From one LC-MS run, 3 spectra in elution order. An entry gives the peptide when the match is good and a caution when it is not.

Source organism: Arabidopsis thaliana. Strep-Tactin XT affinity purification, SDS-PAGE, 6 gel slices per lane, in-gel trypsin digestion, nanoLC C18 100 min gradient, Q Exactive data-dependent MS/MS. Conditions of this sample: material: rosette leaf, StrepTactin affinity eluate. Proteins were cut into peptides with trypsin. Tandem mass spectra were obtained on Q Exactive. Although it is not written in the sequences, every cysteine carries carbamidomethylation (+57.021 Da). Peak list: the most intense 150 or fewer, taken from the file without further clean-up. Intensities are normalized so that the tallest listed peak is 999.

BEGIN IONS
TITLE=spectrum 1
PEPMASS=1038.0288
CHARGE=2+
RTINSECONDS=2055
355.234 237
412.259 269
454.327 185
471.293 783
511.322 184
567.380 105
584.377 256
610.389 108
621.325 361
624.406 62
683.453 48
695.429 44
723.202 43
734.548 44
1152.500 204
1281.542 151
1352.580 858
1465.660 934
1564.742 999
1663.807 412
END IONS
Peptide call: no confident match

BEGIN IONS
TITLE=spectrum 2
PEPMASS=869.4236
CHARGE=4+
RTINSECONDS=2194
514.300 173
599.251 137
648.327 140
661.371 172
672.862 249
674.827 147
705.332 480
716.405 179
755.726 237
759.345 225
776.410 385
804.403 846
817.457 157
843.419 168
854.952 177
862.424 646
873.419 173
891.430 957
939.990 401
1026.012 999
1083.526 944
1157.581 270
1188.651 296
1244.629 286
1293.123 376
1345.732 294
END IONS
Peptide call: TRDFQGVSPSSFDGN[Deamidated]GNYSIGVKDQGVFPEIR
Certainty: 0.80
Close rivals: TRDFQGVSPSSFDGNGNYSIGVKDQGVFPEIR with an M+1 precursor (prob. 0.05); none of these (prob. 0.15)
A deamidated peptide is hard to tell from a heavier isotope of the unmodified one.
Organism: Arabidopsis thaliana
Peak labels under the best match: 514.30 is y4 | 661.37 is y5 | 672.86 is y12^2 | 705.33 is b6 | 776.41 is a7 | 804.40 is b7 | 817.46 is y7 | 873.42 is b8-18 | 891.43 is b8 | 939.99 is y17^2 | 1026.01 is y19^2 | 1083.53 is y20^2 | 1188.65 is y10

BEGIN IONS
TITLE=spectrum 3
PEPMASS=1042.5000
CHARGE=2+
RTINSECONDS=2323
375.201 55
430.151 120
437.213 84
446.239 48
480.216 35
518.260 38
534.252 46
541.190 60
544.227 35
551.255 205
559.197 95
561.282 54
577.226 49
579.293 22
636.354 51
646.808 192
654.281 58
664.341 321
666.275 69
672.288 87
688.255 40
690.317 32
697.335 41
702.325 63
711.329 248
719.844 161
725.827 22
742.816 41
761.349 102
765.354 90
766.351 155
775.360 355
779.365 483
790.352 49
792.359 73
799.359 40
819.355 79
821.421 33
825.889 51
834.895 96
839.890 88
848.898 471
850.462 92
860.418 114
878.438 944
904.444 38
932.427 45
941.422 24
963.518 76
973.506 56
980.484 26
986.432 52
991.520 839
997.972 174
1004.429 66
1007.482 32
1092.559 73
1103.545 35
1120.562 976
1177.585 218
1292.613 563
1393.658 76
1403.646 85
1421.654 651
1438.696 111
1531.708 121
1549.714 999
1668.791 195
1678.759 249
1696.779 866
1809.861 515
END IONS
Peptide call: YAIEGQEDWIVELDSSTK with an M+1 precursor
Certainty: 0.65
Close rivals: YAIGEQEDWIVELDSSTK with an M+1 precursor (prob. 0.25)
The peaks leave doubt about the order of one residue pair.
Peak labels under the best match: 430.15 is GQED internal | 534.25 is b5 | 646.81 is y11^2 | 702.33 is y12-18^2 | 711.33 is y12^2 | 761.35 is y7-18 | 766.35 is y13-18^2 | 775.36 is y13^2 | 779.37 is y7 | 860.42 is y8-18 | 878.44 is y8 | 973.51 is y9-18 | 991.52 is y9 | 1177.59 is y10 | 1292.61 is y11 | 1403.65 is y12-18 | 1421.65 is y12 | 1531.71 is y13-18 | 1549.71 is y13